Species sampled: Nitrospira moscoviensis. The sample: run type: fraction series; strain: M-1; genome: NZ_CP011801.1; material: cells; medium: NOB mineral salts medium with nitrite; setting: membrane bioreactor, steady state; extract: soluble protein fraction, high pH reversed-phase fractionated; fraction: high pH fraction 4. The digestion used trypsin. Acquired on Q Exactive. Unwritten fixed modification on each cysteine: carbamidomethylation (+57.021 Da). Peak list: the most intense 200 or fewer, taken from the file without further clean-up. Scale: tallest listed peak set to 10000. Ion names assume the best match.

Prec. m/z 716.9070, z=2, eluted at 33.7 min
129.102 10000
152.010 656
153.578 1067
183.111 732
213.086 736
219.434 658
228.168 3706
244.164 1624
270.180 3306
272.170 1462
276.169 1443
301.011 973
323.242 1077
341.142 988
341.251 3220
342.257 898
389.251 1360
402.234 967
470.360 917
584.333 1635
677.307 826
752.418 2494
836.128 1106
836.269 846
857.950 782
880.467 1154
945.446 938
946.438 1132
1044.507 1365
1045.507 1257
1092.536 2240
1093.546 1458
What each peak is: 244.164 = y2 | 584.333 = y6 | 752.418 = y8 | 228.168 = b2 | 341.251 = b3 | 129.102 = y1-H2O | 323.242 = b3-H2O | 341.142 = internal-PDGA | 342.257 = b3 iso1
Interpretation: VKIPDGAPAPAATPK (good)
Precursor mass error: -6.4 ppm
Share of listed intensity explained: 48%
Bonds covered: 5 of 14
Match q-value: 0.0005
Protein match: Ribosomal silencing factor RsfS (rsfS, A0A0K2G977)
Species: Nitrospira moscoviensis
Observed mass: 1431.799 Da